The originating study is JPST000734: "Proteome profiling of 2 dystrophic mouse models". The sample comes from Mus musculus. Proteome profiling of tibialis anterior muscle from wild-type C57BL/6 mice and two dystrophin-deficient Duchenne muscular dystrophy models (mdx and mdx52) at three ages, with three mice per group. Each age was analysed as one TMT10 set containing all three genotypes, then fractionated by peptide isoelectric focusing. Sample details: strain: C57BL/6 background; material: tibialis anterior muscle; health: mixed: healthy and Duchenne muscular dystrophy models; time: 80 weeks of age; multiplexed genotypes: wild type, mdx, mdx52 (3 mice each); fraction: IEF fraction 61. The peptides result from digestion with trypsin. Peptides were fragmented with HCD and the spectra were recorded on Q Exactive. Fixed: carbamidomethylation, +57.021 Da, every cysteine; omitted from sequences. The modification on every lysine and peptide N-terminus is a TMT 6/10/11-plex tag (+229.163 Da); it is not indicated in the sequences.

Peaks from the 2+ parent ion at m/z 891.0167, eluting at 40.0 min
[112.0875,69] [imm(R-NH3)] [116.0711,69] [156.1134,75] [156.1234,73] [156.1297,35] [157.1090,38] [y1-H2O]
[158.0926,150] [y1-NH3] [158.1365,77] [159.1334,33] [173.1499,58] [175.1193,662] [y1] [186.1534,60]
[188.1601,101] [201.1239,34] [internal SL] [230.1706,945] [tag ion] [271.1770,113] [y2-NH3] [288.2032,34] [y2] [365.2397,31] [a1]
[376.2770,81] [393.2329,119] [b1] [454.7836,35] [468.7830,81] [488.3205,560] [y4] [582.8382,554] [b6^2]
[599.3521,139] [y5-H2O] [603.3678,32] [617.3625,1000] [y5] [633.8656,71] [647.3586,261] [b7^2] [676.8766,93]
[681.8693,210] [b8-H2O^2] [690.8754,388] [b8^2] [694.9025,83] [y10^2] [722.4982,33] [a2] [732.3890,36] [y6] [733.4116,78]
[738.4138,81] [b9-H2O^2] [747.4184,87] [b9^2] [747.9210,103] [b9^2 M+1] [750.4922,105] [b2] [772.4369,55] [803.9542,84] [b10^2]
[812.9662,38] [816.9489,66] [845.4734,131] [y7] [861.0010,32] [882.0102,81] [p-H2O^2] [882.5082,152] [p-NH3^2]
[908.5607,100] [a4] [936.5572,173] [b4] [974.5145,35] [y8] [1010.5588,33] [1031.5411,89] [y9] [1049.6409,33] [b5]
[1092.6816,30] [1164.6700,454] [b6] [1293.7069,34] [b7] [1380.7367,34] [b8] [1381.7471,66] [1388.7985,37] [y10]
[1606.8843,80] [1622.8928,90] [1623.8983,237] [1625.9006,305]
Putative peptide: YKGELDESLLR
Chance of being right: 99%
Modified residues: only the fixed ones
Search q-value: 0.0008
Protein's organism: Mus musculus
Residues whose order the peaks leave open: none